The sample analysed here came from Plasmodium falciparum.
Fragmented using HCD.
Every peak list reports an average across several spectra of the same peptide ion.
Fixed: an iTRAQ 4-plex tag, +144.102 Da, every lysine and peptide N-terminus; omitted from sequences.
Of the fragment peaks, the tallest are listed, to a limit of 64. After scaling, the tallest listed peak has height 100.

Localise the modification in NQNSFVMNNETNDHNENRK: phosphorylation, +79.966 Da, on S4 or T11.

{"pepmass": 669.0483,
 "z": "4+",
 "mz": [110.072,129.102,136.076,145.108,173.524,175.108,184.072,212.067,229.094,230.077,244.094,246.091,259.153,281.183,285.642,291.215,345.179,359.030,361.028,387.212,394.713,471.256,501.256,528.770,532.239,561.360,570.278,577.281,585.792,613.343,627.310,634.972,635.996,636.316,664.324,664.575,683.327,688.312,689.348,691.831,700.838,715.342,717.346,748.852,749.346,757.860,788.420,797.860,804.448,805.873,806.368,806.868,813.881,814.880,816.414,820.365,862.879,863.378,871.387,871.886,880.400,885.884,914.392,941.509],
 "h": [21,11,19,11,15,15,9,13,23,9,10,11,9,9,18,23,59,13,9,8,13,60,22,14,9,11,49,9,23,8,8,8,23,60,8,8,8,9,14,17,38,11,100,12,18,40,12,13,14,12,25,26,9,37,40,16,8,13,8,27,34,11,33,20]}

Take y9++ at 636.316, y10++ at 700.838 and y11++ at 757.860: this evidence fits S4 and not T11. The site turns out to be S4: NQNS[+79.9663]FVMNNETNDHNENRK.

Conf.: secure
Assigned peaks: 110.072 [H immonium], 145.108 [tag ion], 229.094 [int. NN], 230.077 [int. ND], 244.094 [int. NE], 246.091 [int. MN], 259.153 [b1], 281.183 [y3++], 291.215 [y1], 387.212 [b2], 471.256 [y6++], 501.256 [b3], 528.770 [y7++], 561.360 [y3], 570.278 [b4-H3PO4], 577.281 [y8-NH3++], 585.792 [y8++], 627.310 [y9-H2O++], 636.316 [y9++], 691.831 [y10-H2O++], 700.838 [y10++], 717.346 [b5-H3PO4], 748.852 [y11-H2O++], 749.346 [y11-NH3++], 757.860 [y11++], 804.448 [y5], 805.873 [y12-H2O++], 806.368 [y12-NH3++], 806.868 [y12-NH3++ isotope], 814.880 [y12++], 816.414 [b6-H3PO4], 871.886 [y13-NH3++], 880.400 [y13++], 914.392 [b6], 941.509 [y6]